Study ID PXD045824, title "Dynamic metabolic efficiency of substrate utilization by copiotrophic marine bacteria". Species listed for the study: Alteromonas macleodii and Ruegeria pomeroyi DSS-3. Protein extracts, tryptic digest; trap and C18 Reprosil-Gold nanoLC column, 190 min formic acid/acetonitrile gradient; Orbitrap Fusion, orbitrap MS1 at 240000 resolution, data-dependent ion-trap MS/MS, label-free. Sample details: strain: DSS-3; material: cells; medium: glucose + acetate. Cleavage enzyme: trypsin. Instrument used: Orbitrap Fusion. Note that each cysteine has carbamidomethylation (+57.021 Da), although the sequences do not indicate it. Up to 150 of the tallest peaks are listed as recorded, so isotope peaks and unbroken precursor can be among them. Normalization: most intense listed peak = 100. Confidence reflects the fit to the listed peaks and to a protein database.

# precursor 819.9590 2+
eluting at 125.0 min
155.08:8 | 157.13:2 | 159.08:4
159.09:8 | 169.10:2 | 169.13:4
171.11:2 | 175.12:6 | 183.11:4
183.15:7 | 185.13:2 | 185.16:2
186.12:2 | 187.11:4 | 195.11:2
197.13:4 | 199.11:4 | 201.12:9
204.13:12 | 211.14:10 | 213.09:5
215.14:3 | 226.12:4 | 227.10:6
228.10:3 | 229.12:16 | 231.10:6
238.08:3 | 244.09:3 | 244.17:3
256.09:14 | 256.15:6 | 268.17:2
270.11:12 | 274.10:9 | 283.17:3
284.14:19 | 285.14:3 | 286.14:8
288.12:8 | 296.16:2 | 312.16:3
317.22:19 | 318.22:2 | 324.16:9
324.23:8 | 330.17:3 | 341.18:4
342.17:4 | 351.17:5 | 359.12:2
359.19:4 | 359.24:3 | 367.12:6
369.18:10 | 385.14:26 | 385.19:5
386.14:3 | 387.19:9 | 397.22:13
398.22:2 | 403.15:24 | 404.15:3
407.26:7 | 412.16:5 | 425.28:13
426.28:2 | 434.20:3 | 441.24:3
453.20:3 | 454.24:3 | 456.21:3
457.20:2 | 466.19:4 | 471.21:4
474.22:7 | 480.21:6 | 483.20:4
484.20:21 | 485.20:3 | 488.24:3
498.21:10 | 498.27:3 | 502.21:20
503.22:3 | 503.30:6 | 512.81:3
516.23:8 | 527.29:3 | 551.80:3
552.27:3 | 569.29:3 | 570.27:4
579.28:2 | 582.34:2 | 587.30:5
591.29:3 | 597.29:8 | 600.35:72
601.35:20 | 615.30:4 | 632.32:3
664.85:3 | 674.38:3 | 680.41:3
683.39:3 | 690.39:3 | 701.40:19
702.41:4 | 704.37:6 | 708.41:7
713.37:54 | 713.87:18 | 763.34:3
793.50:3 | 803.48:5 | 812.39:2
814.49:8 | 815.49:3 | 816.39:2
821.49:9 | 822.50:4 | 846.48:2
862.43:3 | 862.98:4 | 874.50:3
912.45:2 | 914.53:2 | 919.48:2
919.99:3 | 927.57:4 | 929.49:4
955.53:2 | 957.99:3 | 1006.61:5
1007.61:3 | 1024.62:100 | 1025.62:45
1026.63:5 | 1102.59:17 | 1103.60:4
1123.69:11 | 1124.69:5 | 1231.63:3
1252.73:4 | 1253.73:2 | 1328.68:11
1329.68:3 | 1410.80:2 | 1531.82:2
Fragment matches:
y_2 +GK 204.13
y_3 +I 317.22
y_4 +W 503.30
y_5 +P 600.35
y_6 +T 701.40
y_7 +L 814.49
y_8 +L 927.57
y_9 +P 1024.62
y_9^2+ 512.81
y_10 +V 1123.69
y_11 +E 1252.73
y_13 +GT 1410.80
b_2 +ID 229.12
b_3 +G 286.14
b_4 +T 387.19
b_5 +E 516.23
b_6 +V 615.30
y_2-18 186.12
y_2-17 187.11
y_6-18 683.39
y_9-18 1006.61
b_4-18 369.18
b_6-18 597.29
a_2 201.12
a_4 359.19
a_5 488.24
a_6 587.30
internal-GT 159.08
internal-VP-28 169.13
internal-IG 171.11
internal-PL-28 183.15
internal-VP 197.13
internal-TP 199.11
internal-PL 211.14
internal-TE-18 213.09
internal-LT 215.14
internal-TE 231.10
internal-DGT-18 256.09
internal-PW-28 256.15
internal-GTE-18 270.11
internal-DGT 274.10
internal-PW 284.14
internal-GTE 288.12
internal-TEV-18 312.16
internal-PLL 324.23
internal-TEV 330.17
internal-TPW 385.19
internal-PWI 397.22
internal-DGTE 403.15
internal-PLLT 425.28
internal-PWIG 454.24
internal-LTPW 498.27
internal-PLLTPW 708.41
immonium W 159.09
internal-PW 13C 285.14
y_3 13C 318.22
internal-PWI 13C 398.22
internal-DGTE 13C 404.15
internal-PLLT 13C 426.28
y_5 13C 601.35
y_7 13C 815.49
y_9-18 13C 1007.61
y_9 13C 1025.62
y_9 13C2 1026.63
y_10 13C 1124.69
y_11 13C 1253.73
First choice: IDGTEVPLLTPWIGK - near certain, 99%
Mods: none
Molecular formula: C77H123N17O22
Monoisotopic mass: 1637.9029 Da
Bond coverage: 12 of 14
From protein: NADH:ubiquinone oxidoreductase 41 kD complex I subunit (nuoE, Q5LPR9)
Species: Ruegeria pomeroyi
Order not fixed by the main ion series: I1-D2, G14-K15